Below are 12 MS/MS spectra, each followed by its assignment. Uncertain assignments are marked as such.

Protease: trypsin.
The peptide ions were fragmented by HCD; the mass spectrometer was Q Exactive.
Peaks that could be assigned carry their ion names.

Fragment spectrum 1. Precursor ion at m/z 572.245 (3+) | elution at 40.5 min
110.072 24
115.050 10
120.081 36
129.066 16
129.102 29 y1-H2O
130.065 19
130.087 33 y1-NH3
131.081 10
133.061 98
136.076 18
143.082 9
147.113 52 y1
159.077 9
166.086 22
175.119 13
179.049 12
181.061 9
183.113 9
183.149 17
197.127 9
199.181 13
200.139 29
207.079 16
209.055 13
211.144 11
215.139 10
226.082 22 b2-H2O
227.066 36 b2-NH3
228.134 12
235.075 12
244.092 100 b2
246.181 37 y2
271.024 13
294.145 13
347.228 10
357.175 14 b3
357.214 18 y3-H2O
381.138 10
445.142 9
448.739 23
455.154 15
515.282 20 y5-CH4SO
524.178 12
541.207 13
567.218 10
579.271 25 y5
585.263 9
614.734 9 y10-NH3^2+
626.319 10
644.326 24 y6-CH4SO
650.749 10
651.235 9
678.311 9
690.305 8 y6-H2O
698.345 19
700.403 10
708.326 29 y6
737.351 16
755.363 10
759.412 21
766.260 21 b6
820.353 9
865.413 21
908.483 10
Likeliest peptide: DQLLENLQEGM[Oxidation]EVK plus an iron(III) ion in place of three protons (+52.911 Da), site not determined (confidence 0.90)

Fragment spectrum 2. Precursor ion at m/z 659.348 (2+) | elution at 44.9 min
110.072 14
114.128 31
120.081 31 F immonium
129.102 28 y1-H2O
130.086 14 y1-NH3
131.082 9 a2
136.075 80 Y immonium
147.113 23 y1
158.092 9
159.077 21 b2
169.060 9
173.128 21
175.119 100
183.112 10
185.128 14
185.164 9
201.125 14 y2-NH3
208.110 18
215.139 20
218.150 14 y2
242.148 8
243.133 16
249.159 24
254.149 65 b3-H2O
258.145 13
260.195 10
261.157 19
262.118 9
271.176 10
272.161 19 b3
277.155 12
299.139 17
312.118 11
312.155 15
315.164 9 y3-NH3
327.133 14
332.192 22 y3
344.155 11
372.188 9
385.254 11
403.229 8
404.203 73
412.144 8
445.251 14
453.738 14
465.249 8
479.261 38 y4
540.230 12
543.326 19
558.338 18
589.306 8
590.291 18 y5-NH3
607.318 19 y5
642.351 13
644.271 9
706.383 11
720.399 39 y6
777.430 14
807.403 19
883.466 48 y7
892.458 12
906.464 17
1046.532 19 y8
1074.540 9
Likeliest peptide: ASLYYLQFNAK (confidence 0.99)
Explained intensity: 41% | Stretches of unproven order: A1-S2

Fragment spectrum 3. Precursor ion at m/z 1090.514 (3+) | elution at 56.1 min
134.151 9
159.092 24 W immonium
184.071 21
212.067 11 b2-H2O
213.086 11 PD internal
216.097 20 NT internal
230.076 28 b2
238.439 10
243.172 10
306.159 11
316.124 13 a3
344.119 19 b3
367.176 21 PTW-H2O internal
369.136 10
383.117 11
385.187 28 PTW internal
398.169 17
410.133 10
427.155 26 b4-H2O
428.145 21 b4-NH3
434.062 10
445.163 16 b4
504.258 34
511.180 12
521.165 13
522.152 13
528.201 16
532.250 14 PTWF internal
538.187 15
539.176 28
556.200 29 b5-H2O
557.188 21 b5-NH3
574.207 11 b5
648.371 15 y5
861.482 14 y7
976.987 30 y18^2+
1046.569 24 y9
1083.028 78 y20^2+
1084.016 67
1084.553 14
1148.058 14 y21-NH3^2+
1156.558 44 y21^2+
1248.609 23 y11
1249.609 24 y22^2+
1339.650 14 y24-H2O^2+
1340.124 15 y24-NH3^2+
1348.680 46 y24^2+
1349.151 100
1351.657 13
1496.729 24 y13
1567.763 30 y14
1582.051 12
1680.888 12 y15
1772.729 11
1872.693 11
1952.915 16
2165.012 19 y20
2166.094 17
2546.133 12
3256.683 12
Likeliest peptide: NN[Deamidated]NTEPTWFPDGQSLAFTSDQGGRPQIYK (confidence 0.50) / N[Deamidated]NNTEPTWFPDGQSLAFTSDQGGRPQIYK (confidence 0.40) / NNN[Deamidated]TEPTWFPDGQSLAFTSDQGGRPQIYK (confidence 0.05)

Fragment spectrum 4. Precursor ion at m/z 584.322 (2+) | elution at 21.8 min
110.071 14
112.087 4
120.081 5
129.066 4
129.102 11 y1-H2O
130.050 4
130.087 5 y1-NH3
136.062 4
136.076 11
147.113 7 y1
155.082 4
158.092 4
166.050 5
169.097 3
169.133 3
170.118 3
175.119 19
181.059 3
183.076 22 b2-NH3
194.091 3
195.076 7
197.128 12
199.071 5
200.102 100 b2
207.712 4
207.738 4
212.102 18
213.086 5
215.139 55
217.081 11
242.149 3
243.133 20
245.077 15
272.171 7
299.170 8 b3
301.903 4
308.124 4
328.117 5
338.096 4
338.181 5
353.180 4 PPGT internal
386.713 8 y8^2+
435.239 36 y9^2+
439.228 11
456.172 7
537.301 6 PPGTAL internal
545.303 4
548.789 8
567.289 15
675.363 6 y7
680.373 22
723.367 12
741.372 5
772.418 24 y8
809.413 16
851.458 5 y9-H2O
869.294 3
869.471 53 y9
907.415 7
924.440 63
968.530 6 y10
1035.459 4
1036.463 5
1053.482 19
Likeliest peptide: AQVPPGTALADK (confidence 0.90)
Explained intensity: 38% | Stretches of unproven order: A1-Q2, G6-D11

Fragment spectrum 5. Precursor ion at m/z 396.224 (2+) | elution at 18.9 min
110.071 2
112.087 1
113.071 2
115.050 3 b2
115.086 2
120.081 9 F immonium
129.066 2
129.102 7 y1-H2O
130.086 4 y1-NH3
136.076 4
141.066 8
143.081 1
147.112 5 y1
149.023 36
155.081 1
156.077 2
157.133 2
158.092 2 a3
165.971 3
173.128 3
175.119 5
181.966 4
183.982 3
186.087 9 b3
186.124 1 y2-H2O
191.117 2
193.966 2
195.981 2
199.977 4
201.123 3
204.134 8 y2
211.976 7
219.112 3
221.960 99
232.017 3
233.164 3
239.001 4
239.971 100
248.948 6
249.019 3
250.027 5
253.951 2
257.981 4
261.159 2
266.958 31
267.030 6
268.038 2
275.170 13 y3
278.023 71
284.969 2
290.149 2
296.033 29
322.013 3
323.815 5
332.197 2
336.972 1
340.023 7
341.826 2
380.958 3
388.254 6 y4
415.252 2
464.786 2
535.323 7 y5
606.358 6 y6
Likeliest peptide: GGAAFIAGK (confidence 0.90)
Explained intensity: 14% | Stretches of unproven order: none

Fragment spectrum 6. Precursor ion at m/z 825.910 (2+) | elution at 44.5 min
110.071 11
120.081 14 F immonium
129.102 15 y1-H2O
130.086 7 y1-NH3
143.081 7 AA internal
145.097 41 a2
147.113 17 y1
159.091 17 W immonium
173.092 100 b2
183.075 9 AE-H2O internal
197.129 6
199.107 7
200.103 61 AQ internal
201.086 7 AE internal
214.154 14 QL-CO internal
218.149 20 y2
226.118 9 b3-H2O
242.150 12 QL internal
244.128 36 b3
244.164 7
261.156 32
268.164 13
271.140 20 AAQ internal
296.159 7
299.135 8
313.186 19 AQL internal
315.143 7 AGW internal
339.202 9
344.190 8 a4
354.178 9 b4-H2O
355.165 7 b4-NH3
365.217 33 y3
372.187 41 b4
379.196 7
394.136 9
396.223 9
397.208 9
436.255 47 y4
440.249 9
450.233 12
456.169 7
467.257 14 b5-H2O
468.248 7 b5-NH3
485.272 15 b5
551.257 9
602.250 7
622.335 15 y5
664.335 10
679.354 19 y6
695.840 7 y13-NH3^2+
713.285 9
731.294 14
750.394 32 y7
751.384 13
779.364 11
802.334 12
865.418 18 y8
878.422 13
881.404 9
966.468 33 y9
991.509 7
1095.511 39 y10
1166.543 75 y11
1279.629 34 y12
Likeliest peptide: TAAQLAETDAGWAFAK (confidence 0.99)
Explained intensity: 76% | Stretches of unproven order: T1-A2

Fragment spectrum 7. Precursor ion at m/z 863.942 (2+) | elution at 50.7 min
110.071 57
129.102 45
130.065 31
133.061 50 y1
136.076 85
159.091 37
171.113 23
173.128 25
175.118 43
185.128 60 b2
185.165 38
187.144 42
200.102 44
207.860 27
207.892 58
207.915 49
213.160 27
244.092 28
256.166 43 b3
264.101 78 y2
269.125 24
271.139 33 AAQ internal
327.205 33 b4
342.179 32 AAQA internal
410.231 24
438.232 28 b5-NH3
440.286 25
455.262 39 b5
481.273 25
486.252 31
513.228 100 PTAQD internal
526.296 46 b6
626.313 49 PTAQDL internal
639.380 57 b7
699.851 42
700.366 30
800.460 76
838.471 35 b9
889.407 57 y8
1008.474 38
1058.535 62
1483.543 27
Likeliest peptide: ALAAQALAQPTAQDLMN (confidence 0.99)
Explained intensity: 41% | Stretches of unproven order: A1-L2, A8-Q9, P10-L15

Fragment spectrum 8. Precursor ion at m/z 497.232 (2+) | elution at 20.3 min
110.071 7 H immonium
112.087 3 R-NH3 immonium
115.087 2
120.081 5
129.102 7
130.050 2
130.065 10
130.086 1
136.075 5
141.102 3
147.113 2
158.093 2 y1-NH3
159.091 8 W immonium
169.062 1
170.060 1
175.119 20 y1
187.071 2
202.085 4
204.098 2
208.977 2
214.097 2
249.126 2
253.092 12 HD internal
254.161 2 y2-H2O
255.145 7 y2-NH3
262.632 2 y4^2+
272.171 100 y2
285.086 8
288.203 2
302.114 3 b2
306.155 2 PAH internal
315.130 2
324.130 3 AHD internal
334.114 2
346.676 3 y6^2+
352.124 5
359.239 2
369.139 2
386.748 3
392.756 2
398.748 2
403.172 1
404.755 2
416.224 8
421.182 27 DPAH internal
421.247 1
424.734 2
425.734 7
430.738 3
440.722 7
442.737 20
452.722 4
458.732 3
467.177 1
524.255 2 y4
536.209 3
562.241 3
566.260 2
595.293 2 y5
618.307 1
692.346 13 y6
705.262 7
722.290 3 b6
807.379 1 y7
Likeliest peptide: WDPAHDPR (confidence 0.99)
Explained intensity: 58% | Stretches of unproven order: H5-D6

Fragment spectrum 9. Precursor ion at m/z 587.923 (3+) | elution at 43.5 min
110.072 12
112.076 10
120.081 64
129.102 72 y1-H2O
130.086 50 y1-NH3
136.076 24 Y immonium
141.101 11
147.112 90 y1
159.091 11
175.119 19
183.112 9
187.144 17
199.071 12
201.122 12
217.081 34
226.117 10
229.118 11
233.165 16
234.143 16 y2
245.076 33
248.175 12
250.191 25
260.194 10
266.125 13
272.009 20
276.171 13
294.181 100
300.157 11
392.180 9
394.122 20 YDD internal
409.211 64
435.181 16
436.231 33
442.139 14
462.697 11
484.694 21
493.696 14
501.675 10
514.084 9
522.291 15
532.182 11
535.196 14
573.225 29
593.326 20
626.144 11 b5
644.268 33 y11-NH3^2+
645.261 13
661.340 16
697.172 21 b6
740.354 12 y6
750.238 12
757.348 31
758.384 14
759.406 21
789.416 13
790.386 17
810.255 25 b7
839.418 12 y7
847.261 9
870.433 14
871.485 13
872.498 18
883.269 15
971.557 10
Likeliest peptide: DRGEDALIVYDDLSK with an iron(III) ion in place of three protons (+52.911 Da) (unlocalised) (confidence 0.90)

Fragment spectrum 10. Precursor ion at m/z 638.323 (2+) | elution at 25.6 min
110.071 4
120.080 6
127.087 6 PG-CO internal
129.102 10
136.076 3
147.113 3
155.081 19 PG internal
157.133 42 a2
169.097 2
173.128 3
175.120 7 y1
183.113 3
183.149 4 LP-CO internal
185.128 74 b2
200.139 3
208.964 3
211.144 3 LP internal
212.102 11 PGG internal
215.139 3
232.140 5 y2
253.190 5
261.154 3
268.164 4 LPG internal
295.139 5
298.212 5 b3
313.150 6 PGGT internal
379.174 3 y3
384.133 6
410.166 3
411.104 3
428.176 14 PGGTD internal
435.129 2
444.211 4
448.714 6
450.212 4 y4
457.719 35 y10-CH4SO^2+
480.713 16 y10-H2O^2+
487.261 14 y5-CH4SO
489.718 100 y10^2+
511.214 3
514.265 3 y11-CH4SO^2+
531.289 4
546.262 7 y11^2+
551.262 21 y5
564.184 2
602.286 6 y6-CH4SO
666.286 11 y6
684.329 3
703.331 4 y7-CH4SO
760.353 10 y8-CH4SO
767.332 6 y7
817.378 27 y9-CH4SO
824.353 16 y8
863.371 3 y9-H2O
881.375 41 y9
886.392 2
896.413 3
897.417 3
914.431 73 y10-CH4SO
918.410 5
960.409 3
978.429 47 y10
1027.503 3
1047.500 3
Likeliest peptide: ALLPGGTDTAM[Oxidation]GR (confidence 0.99)
Explained intensity: 85% | Stretches of unproven order: A1-L2

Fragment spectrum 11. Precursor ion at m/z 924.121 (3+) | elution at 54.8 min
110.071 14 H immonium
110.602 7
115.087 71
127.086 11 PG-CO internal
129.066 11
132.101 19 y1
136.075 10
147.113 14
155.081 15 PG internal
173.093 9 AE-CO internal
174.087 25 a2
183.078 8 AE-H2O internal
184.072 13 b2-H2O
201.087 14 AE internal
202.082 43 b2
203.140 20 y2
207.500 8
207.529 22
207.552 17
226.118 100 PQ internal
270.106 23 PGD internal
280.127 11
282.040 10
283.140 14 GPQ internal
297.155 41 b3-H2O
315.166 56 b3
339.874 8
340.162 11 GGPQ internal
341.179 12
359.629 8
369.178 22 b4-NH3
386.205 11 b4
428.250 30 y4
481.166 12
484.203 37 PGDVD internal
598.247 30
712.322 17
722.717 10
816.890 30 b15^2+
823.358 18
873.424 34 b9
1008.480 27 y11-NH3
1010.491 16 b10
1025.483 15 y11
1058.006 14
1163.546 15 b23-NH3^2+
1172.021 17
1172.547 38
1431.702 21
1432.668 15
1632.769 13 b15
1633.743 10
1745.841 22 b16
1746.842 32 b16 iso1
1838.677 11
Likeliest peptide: NSLAEASTVHWHGLEIPGDVDGGPQAL (confidence 0.90)
Explained intensity: 64% | Stretches of unproven order: N1-S2, E5-V9, W11-E15, P17-G23, P24-Q25

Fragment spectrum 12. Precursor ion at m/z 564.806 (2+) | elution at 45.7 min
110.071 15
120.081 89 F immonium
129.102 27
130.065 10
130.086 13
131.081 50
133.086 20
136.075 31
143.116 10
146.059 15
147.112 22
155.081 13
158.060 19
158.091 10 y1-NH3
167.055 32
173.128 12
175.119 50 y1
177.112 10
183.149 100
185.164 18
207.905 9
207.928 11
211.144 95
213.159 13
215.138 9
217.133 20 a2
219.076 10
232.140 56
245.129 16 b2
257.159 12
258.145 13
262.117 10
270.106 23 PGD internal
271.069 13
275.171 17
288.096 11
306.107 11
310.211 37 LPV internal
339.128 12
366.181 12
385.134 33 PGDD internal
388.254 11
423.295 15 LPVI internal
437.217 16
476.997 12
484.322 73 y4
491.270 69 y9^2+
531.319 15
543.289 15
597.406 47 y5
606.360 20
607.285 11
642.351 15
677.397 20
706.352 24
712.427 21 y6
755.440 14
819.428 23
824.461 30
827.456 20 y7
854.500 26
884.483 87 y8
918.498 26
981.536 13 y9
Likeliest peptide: FPGDDLPVIR (confidence 0.99)
Explained intensity: 38% | Stretches of unproven order: P7-I9